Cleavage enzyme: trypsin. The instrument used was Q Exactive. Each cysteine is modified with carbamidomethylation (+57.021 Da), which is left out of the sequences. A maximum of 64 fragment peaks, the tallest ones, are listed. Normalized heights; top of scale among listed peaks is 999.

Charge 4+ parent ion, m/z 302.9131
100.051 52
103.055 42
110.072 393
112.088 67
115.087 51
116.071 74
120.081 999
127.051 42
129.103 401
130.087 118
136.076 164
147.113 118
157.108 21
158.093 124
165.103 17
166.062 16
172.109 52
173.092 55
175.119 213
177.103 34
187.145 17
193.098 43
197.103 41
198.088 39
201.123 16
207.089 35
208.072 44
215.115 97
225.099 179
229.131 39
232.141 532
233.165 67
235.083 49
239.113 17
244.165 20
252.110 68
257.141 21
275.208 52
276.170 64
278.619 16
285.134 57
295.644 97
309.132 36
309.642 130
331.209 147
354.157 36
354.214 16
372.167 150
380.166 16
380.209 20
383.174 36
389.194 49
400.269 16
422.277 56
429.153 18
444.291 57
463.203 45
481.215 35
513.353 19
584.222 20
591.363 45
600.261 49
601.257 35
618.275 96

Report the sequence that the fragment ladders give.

The precursor at m/z 302.9131 with charge 4+ has a neutral mass of 1207.623 Da.

The y-ion series, read from the C-terminus, with a start of 19.018 (water plus a proton):
y1 175.119: +156.101 = R
y2 232.141: +57.022 = G
y3 331.209: +99.068 = V
y4 444.291: +113.082 = L/I
y5 591.363: +147.072 = F
Remaining mass between the last y ion and MH+: 617.27 = a gap that this step does not resolve

Starting from a proton (1.007), the b series reads from the N-terminus:
b2 252.110: +251.103 = a gap consistent with H + N
b3 309.132: +57.022 = G
b4 380.166: +71.034 = A
b5 481.215: +101.049 = T
b6 618.275: +137.060 = H

From these steps alone: <251.103>GATHFLVGR. Leu and Ile weigh the same, so both are written L.

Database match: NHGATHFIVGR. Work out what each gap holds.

NH weighs 251.102, for the gap of 251.103.
Total: 1207.621 Da calculated, 1207.623 Da from the precursor.

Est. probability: 99%
Peaks accounted for:
y1	175.119
y2	232.141
y3	331.209
y4	444.291
y5	591.363
b2	252.110
b3	309.132
b4	380.166
b5	481.215
b6	618.275
b6^2	309.642
b7^2	383.174
y1-H2O	157.108
y1-NH3	158.093
y2-NH3	215.115
b2-NH3	235.083
b5-H2O	463.203
b6-H2O	600.261
b6-NH3	601.257
internal-AT	173.092
internal-TH	239.113
internal-HF-CO	257.141
internal-HF	285.134
imm(H)	110.072
imm(R-NH3)	112.088
imm(F)	120.081